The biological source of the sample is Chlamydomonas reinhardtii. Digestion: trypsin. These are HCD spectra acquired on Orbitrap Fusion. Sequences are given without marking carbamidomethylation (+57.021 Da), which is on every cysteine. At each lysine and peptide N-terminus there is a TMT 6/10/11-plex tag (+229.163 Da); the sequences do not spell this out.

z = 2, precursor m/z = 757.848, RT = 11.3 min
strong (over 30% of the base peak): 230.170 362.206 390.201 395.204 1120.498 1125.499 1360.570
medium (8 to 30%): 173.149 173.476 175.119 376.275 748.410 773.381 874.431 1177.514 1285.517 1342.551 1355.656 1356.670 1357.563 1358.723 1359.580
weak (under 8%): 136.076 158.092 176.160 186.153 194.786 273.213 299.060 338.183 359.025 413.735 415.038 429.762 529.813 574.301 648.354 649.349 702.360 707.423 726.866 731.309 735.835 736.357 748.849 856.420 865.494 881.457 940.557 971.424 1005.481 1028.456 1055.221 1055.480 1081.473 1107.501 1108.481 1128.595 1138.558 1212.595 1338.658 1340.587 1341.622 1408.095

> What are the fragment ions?
ion	m/z
immonium Y	136.076
y1-NH3	158.092
y1	175.119
cleaved tag	230.170
y2	338.183
a1	362.206
b1	390.201
y3	395.204
precursor-H2O(2+)	748.849
b6	773.381
b7-H2O	856.420
b7	874.431
y9	971.424
b8	1005.481
y10	1028.456
y11-H2O	1107.501
y11-NH3	1108.481
b9	1120.498
y11	1125.499
b10	1177.514
b11	1340.587

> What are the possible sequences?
{"CPGGTATMDGYR": "99%"}

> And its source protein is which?
Mastigoneme-like protein (Q8LRM7), residues 1223 to 1234; number of other genes with the same peptide: 1.

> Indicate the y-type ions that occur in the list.
y1, y2, y3, y9, y10 and y11.

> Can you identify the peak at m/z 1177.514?
Ion b10 is the peak at m/z 1177.514: the first 10 residues (CPGGTATMDG), charge 1+.

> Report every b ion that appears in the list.
b1, b6, b7, b8, b9, b10 and b11.